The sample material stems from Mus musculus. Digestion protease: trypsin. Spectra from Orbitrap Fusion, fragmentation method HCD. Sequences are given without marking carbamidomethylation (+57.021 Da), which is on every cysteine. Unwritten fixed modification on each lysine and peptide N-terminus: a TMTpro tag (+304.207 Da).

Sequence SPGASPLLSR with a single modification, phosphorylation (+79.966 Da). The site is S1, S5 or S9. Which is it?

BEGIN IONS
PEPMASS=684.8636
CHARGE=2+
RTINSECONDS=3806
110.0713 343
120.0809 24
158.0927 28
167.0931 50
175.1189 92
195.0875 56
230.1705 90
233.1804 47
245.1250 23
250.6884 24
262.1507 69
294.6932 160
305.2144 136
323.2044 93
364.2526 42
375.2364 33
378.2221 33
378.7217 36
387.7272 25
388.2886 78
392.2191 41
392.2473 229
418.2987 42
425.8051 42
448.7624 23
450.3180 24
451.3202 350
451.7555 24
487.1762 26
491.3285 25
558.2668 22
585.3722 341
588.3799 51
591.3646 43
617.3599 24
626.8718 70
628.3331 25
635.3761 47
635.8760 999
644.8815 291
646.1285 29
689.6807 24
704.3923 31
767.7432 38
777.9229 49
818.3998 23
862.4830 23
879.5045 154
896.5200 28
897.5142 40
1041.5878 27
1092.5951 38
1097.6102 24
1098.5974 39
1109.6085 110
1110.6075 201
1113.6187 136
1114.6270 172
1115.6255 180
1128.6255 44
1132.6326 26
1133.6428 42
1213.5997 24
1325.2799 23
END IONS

Localization to S5 is in line with b1 at 392.2473 and b4 at 617.3599; localization to S1 is not. On the basis of y2 at 262.1507, y3 at 375.2364 and y5 at 585.3722, the site that fits is S5, not S9. S5 carries the modification: SPGAS(+79.97)PLLSR.

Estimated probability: 0.99
Peak identities:
158.0927 → y1-NH3
175.1189 → y1
245.1250 → y2-NH3
262.1507 → y2
305.2144 → intact tag
364.2526 → a1
375.2364 → y3
392.2473 → b1
585.3722 → y5
617.3599 → b4
635.8760 → precursor-H3PO4(2+)
879.5045 → y9-H3PO4
896.5200 → b7-H3PO4